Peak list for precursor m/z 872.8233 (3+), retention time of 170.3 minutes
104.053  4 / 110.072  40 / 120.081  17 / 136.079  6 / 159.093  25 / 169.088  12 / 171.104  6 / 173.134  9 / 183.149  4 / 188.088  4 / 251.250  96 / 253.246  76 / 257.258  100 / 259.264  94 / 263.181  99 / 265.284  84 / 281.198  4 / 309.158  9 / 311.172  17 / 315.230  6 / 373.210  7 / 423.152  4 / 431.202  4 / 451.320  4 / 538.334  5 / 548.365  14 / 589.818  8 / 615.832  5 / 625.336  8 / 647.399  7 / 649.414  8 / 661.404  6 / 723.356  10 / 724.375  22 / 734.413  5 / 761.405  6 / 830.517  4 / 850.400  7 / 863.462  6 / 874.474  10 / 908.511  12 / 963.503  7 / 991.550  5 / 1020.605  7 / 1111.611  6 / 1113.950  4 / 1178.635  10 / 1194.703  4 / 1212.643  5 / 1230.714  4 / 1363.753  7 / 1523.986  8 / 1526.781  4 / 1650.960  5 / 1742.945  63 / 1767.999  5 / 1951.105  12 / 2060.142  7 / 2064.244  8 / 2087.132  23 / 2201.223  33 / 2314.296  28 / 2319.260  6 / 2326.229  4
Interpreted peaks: 451.320 y1 +K[TMTpro] | 548.365 y2 +P | 649.414 y3 +T | 1742.945 y13 | 761.405 b4 | 874.474 b5 +L | 1526.781 b11 | 863.462 y13-NH3 2+ | 104.053 imm M | 120.081 imm F
Suggested sequence: [TMTpro]-INDNLSTVSMFLNTLTPK[TMTpro] (prob. 65%)
Neutral mass: 2615.448 Da

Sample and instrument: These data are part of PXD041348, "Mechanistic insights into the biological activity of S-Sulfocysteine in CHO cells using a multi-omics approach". The specimen is from Cricetulus griseus. Sample details: run type: fraction series; strain: CHO-K1 GS; material: cells; extract: tryptic peptides, high pH reversed-phase fraction; fraction: fraction 4. The protein sample was treated with trypsin for digestion. Instrument for these spectra: timsTOF Pro.